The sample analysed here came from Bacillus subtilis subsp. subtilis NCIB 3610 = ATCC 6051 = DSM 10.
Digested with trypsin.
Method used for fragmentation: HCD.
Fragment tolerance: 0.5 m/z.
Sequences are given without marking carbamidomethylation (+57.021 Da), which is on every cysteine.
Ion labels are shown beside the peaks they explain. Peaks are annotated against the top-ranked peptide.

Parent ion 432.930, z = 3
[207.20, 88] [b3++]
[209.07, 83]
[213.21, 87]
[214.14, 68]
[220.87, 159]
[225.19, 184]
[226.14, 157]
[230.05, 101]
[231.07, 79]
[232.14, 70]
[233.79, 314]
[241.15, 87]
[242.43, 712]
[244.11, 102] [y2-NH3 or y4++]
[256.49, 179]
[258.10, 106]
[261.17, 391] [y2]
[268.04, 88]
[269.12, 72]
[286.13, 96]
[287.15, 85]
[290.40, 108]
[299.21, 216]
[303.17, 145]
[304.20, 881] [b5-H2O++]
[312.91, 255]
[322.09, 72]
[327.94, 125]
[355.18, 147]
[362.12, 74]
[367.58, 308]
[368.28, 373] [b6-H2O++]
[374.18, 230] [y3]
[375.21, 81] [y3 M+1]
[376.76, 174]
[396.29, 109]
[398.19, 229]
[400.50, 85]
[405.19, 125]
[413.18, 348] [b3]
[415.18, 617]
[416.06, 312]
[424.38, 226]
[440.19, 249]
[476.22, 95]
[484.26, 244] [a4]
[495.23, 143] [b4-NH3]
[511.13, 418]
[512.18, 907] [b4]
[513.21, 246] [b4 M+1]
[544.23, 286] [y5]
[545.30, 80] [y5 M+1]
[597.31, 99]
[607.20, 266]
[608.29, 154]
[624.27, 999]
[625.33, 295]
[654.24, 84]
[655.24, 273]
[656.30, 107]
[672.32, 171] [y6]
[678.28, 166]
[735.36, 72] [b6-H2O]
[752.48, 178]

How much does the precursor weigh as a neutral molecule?
Take the m/z, subtract 1.00728, multiply what remains by 3, and you get 1295.768 Da.

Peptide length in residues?
Residues: 11.

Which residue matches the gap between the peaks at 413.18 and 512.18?
The step is 99.00; valine (V) has residue mass 99.07 and matches it.

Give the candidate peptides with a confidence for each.
1. QRQVIQGIINK 99%

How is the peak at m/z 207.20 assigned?
m/z 207.20 is assigned as b3++, that is, the first 3 residues (QRQ), charge 2+.

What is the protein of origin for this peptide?
Polyisoprenyl-teichoic acid--peptidoglycan teichoic acid transferase TagU (tagU, Q02115), residues 214 to 224; number of other genes with the same peptide: 1.